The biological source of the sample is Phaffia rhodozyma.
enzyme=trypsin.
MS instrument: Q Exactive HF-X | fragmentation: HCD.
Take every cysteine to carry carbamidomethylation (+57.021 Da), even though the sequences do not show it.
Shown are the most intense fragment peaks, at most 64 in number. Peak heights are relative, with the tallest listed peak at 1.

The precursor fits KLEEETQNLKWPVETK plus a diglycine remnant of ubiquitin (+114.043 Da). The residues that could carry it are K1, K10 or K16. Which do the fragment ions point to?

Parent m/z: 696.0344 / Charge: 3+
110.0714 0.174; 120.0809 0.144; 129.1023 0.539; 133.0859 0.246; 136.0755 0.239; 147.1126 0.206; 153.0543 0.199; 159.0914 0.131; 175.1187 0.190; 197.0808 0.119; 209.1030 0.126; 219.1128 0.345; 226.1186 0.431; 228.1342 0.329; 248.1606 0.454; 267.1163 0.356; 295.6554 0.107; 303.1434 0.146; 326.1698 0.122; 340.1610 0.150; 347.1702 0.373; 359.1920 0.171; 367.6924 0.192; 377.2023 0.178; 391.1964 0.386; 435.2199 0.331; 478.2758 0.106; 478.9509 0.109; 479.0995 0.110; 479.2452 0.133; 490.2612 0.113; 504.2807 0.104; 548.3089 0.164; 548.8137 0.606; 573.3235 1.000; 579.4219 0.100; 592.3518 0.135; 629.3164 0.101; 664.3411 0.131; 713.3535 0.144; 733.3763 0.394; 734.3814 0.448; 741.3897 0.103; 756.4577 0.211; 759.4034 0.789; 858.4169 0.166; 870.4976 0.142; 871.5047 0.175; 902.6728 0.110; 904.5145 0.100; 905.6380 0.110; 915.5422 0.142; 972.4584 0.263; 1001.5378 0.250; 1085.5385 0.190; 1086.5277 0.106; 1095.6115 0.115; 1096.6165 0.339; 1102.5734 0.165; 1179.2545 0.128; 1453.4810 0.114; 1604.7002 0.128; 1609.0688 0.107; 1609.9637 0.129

The modification sits at K10, so the peptide is KLEEETQNLK[GG]WPVETK. Putting the modification on K10 matches y2 at 248.1606, y5 at 573.3235 and y6 at 759.4034; putting it on K16 does not. The fragment evidence, b7 at 858.4169, y7 at 1001.5378 and b9 at 1085.5385, agrees with K10 but not with K1.

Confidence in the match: 99%
Annotation: 573.3235 = y5, 759.4034 = y6, 548.8137 = y8-H2O 2+, 129.1023 = y1-H2O, 248.1606 = y2, 1096.6165 = y8-H2O, 972.4584 = b8, 1001.5378 = y7, 147.1126 = y1, 1085.5385 = b9, 377.2023 = y3, 359.1920 = y3-H2O, 858.4169 = b7, 664.3411 = b10 2+, 159.0914 = immonium W, 326.1698 = PVE internal, 741.3897 = y6-H2O, 629.3164 = b5